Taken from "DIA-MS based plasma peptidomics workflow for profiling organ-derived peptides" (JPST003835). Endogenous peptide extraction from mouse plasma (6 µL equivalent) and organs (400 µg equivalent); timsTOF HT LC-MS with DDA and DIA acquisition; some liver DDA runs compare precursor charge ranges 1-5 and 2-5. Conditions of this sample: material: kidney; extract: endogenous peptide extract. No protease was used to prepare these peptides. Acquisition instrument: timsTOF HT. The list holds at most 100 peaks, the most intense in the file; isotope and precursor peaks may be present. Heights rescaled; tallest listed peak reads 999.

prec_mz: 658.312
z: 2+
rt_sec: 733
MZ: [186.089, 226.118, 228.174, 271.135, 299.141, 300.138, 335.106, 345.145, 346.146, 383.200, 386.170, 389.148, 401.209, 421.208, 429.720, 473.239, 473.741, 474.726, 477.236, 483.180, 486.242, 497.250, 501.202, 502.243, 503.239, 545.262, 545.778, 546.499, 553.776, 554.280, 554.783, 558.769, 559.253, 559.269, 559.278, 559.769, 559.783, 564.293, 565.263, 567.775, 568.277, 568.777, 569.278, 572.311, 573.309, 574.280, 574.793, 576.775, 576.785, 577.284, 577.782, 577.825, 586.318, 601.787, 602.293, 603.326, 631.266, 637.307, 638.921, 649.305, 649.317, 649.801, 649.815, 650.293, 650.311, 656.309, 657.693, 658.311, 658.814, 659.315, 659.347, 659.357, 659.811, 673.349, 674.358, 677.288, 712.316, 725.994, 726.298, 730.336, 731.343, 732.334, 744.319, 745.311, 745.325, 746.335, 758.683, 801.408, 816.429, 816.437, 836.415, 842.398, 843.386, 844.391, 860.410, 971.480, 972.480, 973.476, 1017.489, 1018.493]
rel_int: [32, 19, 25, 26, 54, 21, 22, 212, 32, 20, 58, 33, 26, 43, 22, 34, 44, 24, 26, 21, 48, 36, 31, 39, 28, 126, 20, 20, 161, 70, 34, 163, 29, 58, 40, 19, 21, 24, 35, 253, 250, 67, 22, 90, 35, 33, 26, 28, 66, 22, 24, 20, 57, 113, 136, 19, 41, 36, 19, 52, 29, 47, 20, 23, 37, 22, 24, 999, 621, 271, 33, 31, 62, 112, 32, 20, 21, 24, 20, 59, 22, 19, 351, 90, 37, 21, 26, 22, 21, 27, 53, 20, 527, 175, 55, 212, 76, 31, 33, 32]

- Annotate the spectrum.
  345.145 → y2
473.239 → y3
572.311 → y4
1017.489 → y8
601.787 → y10^2
386.170 → b4
744.319 → b7
843.386 → b8
971.480 → b9
486.242 → b9^2
567.775 → b10^2
483.180 → b5-H2O
726.298 → b7-H2O
477.236 → b9-H2O^2
558.769 → b10-H2O^2
649.305 → parent-H2O^2
658.311 → parent^2
186.089 → int. GQ
346.146 → y2 isotope
559.269 → b10-H2O^2 isotope
559.769 → b10-H2O^2 2nd isotope
568.277 → b10^2 isotope
568.777 → b10^2 2nd isotope
569.278 → b10^2 3rd isotope
573.309 → y4 isotope
602.293 → y10^2 isotope
649.801 → parent-H2O^2 isotope
658.814 → parent^2 isotope
659.315 → parent^2 2nd isotope
659.811 → parent^2 3rd isotope
745.325 → b7 isotope
844.391 → b8 isotope
972.480 → b9 isotope
973.476 → b9 2nd isotope
1018.493 → y8 isotope

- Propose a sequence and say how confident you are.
  (ac)-AGQSDKDVKYY - 0.99

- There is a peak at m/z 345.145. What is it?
  Ion: y2. m/z: 345.145. Corresponds to the last 2 residues (YY), charge 1+.

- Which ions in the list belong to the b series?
  b4, b7, b8, b9 and b10.